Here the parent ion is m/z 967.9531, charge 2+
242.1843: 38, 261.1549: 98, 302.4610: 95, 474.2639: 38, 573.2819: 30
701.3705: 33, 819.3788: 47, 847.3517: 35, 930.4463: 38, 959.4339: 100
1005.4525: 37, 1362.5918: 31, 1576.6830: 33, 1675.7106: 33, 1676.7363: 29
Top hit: LKTDDKNDADSEENVNK (0.90)
PTMs: none | Elemental formula: C77H127N23O35 | Calculated monoisotopic mass: 1933.8865 Da | Precursor error: +2.7 ppm | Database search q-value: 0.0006 | From protein: Uncharacterized protein (A0A7M7LJU2) | Position in protein: 398-414 | Observed mass: 1933.892 Da
Ion assignments:
- b2, 242.1843
- y2, 261.1549
- y4, 474.2639
- b5, 573.2819
- b6, 701.3705
- y7, 819.3788
- y15^2+, 847.3517
- b8, 930.4463
- parent-17^2+, 959.4339
- y9, 1005.4525
- y12, 1362.5918
- y15-18, 1675.7106

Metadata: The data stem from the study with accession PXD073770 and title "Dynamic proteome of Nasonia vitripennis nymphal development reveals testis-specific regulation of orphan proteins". The sample is from Nasonia vitripennis. enzyme=trypsin. Instrument of acquisition: Q Exactive HF.